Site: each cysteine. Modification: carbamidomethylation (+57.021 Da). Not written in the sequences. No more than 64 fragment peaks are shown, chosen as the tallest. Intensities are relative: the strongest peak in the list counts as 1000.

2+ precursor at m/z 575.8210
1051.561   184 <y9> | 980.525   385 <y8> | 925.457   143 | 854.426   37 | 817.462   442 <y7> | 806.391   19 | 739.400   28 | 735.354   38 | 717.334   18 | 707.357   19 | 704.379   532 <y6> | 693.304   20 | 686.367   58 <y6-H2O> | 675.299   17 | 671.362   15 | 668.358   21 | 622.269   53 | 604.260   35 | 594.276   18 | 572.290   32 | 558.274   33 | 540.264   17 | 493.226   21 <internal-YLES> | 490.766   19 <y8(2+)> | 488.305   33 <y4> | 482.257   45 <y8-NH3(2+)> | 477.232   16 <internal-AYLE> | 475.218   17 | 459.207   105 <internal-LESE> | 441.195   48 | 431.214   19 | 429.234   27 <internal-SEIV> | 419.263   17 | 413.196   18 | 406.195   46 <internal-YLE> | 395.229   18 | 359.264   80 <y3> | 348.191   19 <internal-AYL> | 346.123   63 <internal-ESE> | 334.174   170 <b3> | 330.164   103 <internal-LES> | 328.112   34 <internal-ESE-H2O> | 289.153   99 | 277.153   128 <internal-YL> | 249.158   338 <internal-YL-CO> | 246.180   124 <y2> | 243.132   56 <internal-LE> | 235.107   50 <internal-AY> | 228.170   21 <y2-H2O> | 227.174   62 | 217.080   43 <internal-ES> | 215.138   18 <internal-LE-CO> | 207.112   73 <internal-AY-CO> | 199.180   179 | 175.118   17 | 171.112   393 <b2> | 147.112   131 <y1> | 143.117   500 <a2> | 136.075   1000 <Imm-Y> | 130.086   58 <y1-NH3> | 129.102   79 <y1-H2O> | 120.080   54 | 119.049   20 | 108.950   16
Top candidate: VAYLESEIVK
Match probability: 99%
Modified residues: none
Formula: C53H87N11O17
Monoisotopic mass: 1149.6281 Da
Intensity explained: 82%
Bond coverage: 8 of 9
Protein: Coronin-A (corA, P27133)
Residues: 426-435
Organism: Dictyostelium discoideum
Measured neutral mass: 1149.627 Da

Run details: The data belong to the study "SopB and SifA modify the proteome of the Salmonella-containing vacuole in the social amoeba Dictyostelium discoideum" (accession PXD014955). The study's record names Dictyostelium discoideum and Salmonella enterica subsp. enterica serovar Typhimurium str. 14028S. Cleavage enzyme: trypsin. Instrument: Q Exactive, HCD.